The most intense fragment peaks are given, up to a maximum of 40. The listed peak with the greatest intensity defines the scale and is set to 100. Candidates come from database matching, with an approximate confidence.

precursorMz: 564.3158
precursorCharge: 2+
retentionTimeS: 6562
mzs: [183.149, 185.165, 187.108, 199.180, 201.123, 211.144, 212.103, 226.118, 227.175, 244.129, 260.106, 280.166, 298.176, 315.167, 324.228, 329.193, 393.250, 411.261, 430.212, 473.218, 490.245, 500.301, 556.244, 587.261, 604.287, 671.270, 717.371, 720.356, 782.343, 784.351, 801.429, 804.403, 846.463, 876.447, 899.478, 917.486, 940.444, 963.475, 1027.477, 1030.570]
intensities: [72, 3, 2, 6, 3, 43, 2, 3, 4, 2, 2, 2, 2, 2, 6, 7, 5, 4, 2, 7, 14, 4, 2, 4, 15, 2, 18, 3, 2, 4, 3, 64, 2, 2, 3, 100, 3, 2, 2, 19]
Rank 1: PIISINPSMR
How sure: confident
Modifications: none
Error: +0.2 ppm
Matched intensity: 87%
Bonds covered: 6 of 9
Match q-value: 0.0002
Protein: CBS domain protein (CT2044, Q8KAV7)
Precursor neutral mass: 1126.617 Da
Stretches of unproven order: P7-R10
Peak labels: 490.245 is y4; 604.287 is y5; 717.371 is y6; 804.403 is y7; 917.486 is y8; 1030.570 is y9; 211.144 is b2; 324.228 is b3; 411.261 is b4; 473.218 is y4-NH3; 587.261 is y5-NH3; 899.478 is y8-H2O; 393.250 is b4-H2O; 183.149 is a2; 199.180 is int II-CO; 201.123 is int IS; 212.103 is int NP; 227.175 is int II; 315.167 is int SIN

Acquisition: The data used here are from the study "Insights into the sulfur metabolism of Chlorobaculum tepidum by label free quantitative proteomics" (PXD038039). The analysed material came from Chlorobaculum tepidum TLS. Digestion was done with trypsin. These are HCD spectra.